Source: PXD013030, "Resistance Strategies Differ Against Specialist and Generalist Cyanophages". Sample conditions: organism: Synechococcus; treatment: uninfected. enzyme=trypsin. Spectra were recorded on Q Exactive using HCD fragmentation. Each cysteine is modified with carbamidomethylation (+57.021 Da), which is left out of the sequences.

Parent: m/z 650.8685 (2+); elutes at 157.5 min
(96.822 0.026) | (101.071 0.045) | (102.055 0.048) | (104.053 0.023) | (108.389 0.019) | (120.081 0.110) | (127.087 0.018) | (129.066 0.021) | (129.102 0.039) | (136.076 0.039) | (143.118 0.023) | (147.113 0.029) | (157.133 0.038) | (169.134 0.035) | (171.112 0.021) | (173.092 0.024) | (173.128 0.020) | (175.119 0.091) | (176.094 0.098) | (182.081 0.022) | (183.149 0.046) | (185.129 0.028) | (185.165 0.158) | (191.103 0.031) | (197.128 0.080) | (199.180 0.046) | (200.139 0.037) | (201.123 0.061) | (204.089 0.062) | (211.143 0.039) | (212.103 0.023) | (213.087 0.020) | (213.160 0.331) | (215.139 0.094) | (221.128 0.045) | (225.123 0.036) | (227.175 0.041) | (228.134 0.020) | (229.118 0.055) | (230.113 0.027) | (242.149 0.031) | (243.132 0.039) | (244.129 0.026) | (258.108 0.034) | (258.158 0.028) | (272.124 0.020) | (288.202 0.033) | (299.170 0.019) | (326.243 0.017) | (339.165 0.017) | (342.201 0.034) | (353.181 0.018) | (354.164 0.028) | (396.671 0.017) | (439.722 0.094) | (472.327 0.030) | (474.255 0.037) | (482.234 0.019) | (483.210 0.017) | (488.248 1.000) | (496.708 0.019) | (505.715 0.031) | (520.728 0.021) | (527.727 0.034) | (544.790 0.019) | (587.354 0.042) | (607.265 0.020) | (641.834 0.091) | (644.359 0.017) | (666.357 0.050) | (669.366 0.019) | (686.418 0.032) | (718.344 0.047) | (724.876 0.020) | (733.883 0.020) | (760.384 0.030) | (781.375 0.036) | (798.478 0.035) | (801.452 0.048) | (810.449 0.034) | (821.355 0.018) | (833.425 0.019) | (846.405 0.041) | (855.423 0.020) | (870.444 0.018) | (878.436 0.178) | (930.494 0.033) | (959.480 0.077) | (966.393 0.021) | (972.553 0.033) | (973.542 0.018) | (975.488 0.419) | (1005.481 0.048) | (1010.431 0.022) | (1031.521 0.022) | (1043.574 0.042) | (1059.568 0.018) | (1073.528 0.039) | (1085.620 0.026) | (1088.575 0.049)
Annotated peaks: y1 at 175.119; y4 at 482.234; y6 at 666.357; y8 at 878.436; y8^2+ at 439.722; y9 at 975.488; y9^2+ at 488.248; y10 at 1088.575; y10^2+ at 544.790; b2 at 213.160; b3 at 326.243; a2 at 185.165; int. LA-28 at 157.133; int. IP-28 at 183.149; int. LA at 185.129; int. DL-28 at 201.123; int. IP at 211.143; int. PD at 213.087; int. DL at 229.118; imm(Y) at 136.076
Top candidate: LVIPPDLAYGSR - near certain, 99%
Molecular formula: C60H97N15O17 | Calculated mass: 1299.7187 Da | Explained intensity: 50% | Bond coverage: 6 of 11 | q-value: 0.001 | Measured neutral mass: 1299.722 Da